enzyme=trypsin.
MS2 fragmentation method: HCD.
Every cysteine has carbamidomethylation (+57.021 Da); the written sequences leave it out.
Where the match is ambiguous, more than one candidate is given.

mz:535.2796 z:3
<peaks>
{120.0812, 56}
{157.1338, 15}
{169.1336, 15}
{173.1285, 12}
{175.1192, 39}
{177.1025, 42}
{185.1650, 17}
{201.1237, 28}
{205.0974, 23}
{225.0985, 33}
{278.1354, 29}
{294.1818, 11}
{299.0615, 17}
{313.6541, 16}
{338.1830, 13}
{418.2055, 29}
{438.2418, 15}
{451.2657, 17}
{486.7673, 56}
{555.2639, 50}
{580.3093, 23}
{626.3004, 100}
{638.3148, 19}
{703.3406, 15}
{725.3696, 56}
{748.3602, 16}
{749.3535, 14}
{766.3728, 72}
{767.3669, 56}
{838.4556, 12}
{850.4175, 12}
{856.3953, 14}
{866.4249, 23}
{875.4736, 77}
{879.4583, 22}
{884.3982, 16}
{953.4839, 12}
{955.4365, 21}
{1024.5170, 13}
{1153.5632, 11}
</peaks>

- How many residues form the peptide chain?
  Residues: 14.

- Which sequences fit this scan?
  {"HSLLEADIVAHQDR": "99%"}

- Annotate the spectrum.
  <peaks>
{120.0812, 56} none
{157.1338, 15} none
{169.1336, 15} none
{173.1285, 12} int. SL-CO
{175.1192, 39} y1
{177.1025, 42} none
{185.1650, 17} none
{201.1237, 28} int. SL
{205.0974, 23} none
{225.0985, 33} b2
{278.1354, 29} y4++
{294.1818, 11} none
{299.0615, 17} none
{313.6541, 16} y5++
{338.1830, 13} b3
{418.2055, 29} y3
{438.2418, 15} none
{451.2657, 17} b4
{486.7673, 56} none
{555.2639, 50} y4
{580.3093, 23} b5
{626.3004, 100} y5
{638.3148, 19} none
{703.3406, 15} none
{725.3696, 56} y6
{748.3602, 16} b7-H2O
{749.3535, 14} none
{766.3728, 72} b7
{767.3669, 56} none
{838.4556, 12} y7
{850.4175, 12} none
{856.3953, 14} none
{866.4249, 23} none
{875.4736, 77} none
{879.4583, 22} b8
{884.3982, 16} none
{953.4839, 12} y8
{955.4365, 21} none
{1024.5170, 13} y9
{1153.5632, 11} y10
</peaks>

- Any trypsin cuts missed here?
  None present.